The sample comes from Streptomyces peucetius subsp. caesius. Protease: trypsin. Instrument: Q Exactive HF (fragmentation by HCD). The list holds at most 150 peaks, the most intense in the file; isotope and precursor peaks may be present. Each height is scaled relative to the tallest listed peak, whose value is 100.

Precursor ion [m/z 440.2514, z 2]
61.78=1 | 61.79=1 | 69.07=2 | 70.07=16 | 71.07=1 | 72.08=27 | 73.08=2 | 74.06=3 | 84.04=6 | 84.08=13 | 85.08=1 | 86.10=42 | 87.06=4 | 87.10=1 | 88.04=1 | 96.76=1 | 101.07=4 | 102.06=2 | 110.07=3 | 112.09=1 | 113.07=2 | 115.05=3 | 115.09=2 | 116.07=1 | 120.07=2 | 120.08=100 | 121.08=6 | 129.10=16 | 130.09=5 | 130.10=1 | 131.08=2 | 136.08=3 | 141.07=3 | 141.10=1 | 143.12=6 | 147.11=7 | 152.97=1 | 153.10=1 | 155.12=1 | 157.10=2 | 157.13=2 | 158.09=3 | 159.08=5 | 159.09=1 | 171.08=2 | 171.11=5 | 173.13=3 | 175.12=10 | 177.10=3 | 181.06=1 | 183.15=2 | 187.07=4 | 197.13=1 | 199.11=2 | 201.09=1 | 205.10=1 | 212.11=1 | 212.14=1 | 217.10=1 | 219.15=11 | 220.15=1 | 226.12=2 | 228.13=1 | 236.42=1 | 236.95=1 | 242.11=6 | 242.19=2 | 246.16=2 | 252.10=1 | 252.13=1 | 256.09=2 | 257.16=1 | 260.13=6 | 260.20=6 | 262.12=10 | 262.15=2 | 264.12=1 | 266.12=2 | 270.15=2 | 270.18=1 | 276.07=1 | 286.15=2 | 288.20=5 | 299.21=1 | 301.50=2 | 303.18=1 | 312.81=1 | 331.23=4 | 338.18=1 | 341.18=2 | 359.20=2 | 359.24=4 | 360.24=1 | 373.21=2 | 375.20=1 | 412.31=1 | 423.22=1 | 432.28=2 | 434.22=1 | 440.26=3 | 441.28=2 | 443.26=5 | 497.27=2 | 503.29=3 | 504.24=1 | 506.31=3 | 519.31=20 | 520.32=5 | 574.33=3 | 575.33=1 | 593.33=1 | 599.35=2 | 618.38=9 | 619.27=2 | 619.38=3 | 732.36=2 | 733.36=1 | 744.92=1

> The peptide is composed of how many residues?
9 residues long.

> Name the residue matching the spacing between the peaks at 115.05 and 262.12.
They sit 147.07 apart, and that matches phenylalanine (F) (residue mass 147.07).

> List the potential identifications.
GGFVSTALK [99%]

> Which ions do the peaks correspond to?
72.08: V immonium | 73.08: V immonium isotope | 74.06: T immonium | 84.08: K-NH3 immonium | 85.08: K-NH3 immonium isotope | 86.10: L/I immonium | 87.06: a2 | 87.10: L/I immonium isotope | 115.05: b2 | 120.08: F immonium | 121.08: F immonium isotope | 129.10: y1-H2O | 130.09: y1-NH3 | 130.10: y1-H2O isotope | 147.11: y1 | 177.10: int. GF-CO | 205.10: int. GF | 242.11: int. STA-H2O | 242.19: y2-H2O | 260.13: int. STA | 260.20: y2 | 262.12: b3 | 331.23: y3 | 373.21: int. STAL | 432.28: y4 | 519.31: y5 | 520.32: y5 isotope | 618.38: y6 | 619.38: y6 isotope

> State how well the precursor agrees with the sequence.
The computed m/z is 440.2504; the error is therefore +2.4 ppm.

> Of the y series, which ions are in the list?
y1, y2, y3, y4, y5 and y6.

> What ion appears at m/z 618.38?
m/z 618.38 is identified as y6, representing the last 6 residues (VSTALK), charge 1+.